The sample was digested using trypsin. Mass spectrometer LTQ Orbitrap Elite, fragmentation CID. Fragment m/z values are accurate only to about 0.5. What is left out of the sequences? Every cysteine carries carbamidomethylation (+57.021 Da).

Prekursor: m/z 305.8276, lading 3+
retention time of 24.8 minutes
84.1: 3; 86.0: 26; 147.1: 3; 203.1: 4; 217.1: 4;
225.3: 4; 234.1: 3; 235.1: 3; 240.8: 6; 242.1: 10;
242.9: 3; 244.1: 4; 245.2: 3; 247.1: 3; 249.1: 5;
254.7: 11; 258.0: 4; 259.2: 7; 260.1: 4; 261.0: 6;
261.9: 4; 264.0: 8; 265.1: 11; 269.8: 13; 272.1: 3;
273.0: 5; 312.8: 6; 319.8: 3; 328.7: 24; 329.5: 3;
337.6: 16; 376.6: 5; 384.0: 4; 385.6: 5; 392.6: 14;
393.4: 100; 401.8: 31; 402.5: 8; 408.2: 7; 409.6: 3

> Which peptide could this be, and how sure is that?
* IQEHFNK (prob. 0.99)

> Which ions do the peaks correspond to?
y_6²⁺: 401.8
imm. L/I: 86.0
b_5²⁺ or y_5-H2O²⁺: 328.7
y_5²⁺: 337.6
y_6-H2O²⁺: 392.6
b_4²⁺: 254.7
b_2: 242.1
y_3: 408.2
y_2: 261.0
y_1: 147.1

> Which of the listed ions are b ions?
b2 and b4.

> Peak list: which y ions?
y1, y2, y3, y5 and y6.

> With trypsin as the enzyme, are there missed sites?
It has none.

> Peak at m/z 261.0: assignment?
m/z 261.0 is identified as y_2, representing the last 2 residues (NK), charge 1+.